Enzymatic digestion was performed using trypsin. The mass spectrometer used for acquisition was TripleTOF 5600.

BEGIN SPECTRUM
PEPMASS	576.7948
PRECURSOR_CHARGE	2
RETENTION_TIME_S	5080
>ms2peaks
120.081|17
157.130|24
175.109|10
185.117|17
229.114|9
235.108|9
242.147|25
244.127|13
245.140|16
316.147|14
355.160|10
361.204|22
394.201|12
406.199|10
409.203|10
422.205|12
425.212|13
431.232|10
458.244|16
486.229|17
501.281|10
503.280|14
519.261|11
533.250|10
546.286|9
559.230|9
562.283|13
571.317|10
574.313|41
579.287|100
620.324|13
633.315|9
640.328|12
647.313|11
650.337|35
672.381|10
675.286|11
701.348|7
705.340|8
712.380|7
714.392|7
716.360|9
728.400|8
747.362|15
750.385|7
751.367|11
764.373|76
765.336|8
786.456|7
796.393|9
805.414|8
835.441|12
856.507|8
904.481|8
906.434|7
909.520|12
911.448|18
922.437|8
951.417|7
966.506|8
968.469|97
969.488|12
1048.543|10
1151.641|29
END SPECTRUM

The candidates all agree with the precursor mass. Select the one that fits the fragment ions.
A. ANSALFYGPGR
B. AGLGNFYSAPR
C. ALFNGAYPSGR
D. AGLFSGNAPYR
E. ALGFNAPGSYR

Option E. Matched fragment ions of the b and y series: 0 for A, 2 for B, 3 for C, 5 for D and 7 for E.

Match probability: 0.99
Peak annotations:
y3+: 425.212
y5+: 579.287
y6+: 650.337
y7+: 764.373
y8+: 911.448
y9+: 968.469
b3+: 242.147
b6+: 574.313
y6-NH3+: 633.315
y9-NH3+: 951.417
b5-NH3+: 486.229
immonium F: 120.081